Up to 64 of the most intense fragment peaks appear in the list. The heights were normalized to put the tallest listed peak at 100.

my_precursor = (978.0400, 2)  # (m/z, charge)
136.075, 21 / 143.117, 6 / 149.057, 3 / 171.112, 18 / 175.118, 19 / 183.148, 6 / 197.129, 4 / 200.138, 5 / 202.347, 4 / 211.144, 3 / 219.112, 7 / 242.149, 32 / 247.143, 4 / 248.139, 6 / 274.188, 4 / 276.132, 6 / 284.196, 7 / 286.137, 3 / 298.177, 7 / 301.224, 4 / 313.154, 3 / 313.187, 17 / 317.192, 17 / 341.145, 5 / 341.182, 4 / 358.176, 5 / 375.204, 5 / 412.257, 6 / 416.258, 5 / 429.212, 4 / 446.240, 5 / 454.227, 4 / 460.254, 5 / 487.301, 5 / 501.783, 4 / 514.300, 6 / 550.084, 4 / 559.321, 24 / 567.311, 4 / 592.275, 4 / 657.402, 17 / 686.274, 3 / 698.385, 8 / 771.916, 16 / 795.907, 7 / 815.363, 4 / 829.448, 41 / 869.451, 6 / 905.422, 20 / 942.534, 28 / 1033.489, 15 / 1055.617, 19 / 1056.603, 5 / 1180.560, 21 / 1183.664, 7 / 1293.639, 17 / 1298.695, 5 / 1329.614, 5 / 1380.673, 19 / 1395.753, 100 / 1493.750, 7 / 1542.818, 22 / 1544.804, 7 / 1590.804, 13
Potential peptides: {"VALQFPDQLLGDAVAVAAR picked at isotope +1": "90%"}
Modifications: none
Chemical formula: C88H144N24O26
Calculated monoisotopic mass: 1953.0684 Da
Matched intensity: 63%
Protein: 2-(3-amino-3-carboxypropyl)histidine synthase subunit 2 (DPH2, Q9BQC3)
Precursor neutral mass: 1954.065 Da (M+1 peak)
Annotated peaks: {"175.118": "y1", "317.192": "y3", "416.258": "y4", "487.301": "y5", "657.402": "y7", "829.448": "y9", "942.534": "y10", "1055.617": "y11", "1183.664": "y12", "1298.695": "y13", "1395.753": "y14", "698.385": "y14^2", "1542.818": "y15", "771.916": "y15^2", "171.112": "b2", "284.196": "b3", "412.257": "b4", "559.321": "b5", "143.117": "a2", "242.149": "int LQ", "248.139": "int QF-CO", "276.132": "int QF", "286.137": "int LGD", "313.187": "int ALQ", "341.145": "int PDQ", "454.227": "int PDQL", "460.254": "int ALQF", "567.311": "int PDQLL"}

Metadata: Sample from Homo sapiens. Experimental condition: material: cultured cells; medium: RPMI 1640 with 10% fetal calf serum. Proteins were subjected to digestion with trypsin. The fragmentation method was HCD.